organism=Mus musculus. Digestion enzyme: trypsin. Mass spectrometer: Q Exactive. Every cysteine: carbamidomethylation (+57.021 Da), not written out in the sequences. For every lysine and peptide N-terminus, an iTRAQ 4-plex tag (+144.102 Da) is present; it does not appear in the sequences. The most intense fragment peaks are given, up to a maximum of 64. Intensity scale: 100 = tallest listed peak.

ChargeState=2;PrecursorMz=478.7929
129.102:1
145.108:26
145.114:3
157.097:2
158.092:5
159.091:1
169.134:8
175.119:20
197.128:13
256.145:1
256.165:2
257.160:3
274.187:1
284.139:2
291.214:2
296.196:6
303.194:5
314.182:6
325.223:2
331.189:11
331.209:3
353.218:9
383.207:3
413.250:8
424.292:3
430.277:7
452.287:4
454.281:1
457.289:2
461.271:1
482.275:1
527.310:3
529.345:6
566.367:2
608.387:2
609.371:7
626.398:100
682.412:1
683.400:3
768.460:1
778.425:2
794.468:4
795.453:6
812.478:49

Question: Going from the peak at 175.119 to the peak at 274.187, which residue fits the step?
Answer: That is a gap of 99.068, so it matches valine (V) (residue mass 99.068).

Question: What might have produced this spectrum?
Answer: WPVVGVR
Confidence: near certain, 99%

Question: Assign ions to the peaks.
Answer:
- 129.102: internal VG-28
- 145.108: intact tag
- 157.097: internal VG
- 158.092: y1-17
- 159.091: immonium W
- 169.134: internal PV-28
- 175.119: y1
- 197.128: internal PV
- 256.165: internal VVG
- 257.160: y2-17
- 274.187: y2
- 296.196: internal PVV
- 303.194: a1
- 314.182: y3-17
- 331.189: b1
- 331.209: y3
- 353.218: internal PVVG
- 413.250: y4-17
- 430.277: y4
- 452.287: internal PVVGV
- 527.310: b3
- 529.345: y5
- 609.371: y6-17
- 626.398: y6
- 683.400: b5

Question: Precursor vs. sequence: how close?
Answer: The m/z should be 478.7935 in theory, so the error is -1.3 ppm.

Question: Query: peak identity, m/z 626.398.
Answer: m/z 626.398 is due to y6, that is, the last 6 residues (PVVGVR), charge 1+.